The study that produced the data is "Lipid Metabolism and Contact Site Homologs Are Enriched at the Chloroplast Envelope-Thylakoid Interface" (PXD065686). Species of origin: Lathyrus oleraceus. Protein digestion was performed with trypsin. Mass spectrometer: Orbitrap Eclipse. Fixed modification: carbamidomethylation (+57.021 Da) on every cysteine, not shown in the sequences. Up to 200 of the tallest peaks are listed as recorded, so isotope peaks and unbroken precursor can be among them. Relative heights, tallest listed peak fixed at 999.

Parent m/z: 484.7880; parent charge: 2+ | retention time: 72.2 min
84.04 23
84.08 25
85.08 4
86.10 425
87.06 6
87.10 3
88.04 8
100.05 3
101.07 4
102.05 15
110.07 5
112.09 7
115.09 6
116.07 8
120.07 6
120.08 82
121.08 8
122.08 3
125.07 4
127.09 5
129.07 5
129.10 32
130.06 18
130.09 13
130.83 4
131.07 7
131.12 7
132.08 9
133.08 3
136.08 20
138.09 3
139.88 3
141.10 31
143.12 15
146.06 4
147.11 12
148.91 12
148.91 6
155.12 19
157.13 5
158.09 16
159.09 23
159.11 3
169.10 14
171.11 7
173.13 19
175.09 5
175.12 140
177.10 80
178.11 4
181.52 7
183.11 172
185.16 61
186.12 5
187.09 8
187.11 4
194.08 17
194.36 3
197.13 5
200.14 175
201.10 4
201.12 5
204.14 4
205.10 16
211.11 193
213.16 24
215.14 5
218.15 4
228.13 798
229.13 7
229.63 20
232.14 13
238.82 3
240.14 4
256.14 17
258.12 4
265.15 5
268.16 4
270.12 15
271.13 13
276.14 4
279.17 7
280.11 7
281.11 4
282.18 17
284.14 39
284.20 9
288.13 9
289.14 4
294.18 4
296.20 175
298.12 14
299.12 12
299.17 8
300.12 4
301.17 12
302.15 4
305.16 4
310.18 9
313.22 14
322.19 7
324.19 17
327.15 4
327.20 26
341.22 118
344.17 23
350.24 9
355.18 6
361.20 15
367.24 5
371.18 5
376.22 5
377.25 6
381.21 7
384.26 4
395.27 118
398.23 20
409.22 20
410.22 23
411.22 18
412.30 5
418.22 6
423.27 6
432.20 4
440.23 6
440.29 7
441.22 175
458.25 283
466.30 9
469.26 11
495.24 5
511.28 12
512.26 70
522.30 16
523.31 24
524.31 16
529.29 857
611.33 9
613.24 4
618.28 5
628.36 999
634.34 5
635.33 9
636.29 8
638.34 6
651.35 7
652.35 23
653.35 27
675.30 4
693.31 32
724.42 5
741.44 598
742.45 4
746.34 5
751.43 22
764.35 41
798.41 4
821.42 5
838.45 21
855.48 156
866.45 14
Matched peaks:
175.12  y1 +R
361.20  y2 +W
458.25  y3 +P
529.29  y4 +A
265.15  y4^2+
628.36  y5 +V
741.44  y6 +I
855.48  y7 +N
228.13  b2 +LN
341.22  b3 +I
158.09  y1-17
344.17  y2-17
441.22  y3-17
511.28  y4-18
512.26  y4-17
611.33  y5-17
724.42  y6-17
838.45  y7-17
211.11  b2-17
324.19  b3-17
200.14  a2
313.22  a3
141.10  internal AP-28
143.12  internal VA-28
169.10  internal AP
171.11  internal VA
185.16  internal IV-28
213.16  internal IV
256.14  internal PW-28
268.16  internal VAP
284.14  internal PW
284.20  internal IVA
327.20  internal NIV
355.18  internal APW
86.10  imm. L/I
87.06  imm. N
112.09  imm. R-17
159.09  imm. W
87.10  imm. L/I iso1
742.45  y6 iso1
Candidates, best first: {"LNIVAPWR": "very strong"}
PTMs: none
Chemical formula: C46H73N13O10
Mass error: +1.1 ppm
Cleavages seen: 7 of 7
Observed mass: 967.561 Da
Order taken from the database: none